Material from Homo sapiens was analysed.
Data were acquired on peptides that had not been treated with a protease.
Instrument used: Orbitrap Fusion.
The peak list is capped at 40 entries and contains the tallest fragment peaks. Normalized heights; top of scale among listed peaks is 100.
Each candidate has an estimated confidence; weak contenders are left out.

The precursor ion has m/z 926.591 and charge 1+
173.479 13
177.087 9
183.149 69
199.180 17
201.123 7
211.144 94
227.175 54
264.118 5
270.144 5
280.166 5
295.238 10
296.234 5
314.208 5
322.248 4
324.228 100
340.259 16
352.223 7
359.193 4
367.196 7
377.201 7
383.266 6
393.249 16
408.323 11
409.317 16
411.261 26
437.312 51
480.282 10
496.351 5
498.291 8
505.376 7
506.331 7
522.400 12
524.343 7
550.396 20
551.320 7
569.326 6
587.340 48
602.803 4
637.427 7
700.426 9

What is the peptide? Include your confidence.
1) LLLPILSSA, 0.95

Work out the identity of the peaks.
y2: 177.087
y3: 264.118
y4: 377.201
y6: 587.340
y7: 700.426
b2: 227.175
b3: 340.259
b4: 437.312
b5: 550.396
y4-H2O: 359.193
y6-H2O: 569.326
a2: 199.180
a4: 409.317
a5: 522.400
int ILS: 314.208
int LLP: 324.228
int PILS: 411.261
int PILSS: 498.291

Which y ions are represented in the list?
y2, y3, y4, y6 and y7.